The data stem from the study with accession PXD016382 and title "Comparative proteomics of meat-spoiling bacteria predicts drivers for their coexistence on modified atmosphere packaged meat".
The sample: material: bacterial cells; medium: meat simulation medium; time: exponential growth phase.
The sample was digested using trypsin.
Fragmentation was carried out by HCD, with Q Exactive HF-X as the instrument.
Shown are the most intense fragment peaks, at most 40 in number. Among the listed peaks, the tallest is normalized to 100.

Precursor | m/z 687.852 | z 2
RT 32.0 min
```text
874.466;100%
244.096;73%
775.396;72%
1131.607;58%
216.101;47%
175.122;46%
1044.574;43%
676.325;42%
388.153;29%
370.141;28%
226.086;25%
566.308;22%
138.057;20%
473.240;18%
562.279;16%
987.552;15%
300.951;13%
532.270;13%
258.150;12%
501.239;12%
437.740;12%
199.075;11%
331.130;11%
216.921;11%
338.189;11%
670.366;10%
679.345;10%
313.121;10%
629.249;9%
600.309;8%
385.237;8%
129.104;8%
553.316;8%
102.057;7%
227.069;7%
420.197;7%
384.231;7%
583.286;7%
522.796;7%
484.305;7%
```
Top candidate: NESGIVVNSHYR 99%
PTMs: none
Intensity explained: 85%
Cleavages seen: 9 of 11
Organism: Brochothrix thermosphacta
Order not shown by the fragments: N1-E2, S9-H10
Explained peaks: imm. E at 102.057, y1 at 175.122, a2 at 216.101, b2-H2O at 226.086, b2-NH3 at 227.069, b2 at 244.096, SGI internal at 258.150, b3-H2O at 313.121, b3 at 331.130, y2 at 338.189, b4-H2O at 370.141, b4 at 388.153, y7++ at 437.740, a5 at 473.240, b5 at 501.239, y9++ at 522.796, y4 at 562.279, y10++ at 566.308, b6-NH3 at 583.286, b6 at 600.309, y5 at 676.325, precursor-NH3++ at 679.345, y6 at 775.396, y7 at 874.466, y8 at 987.552, y9 at 1044.574, y10 at 1131.607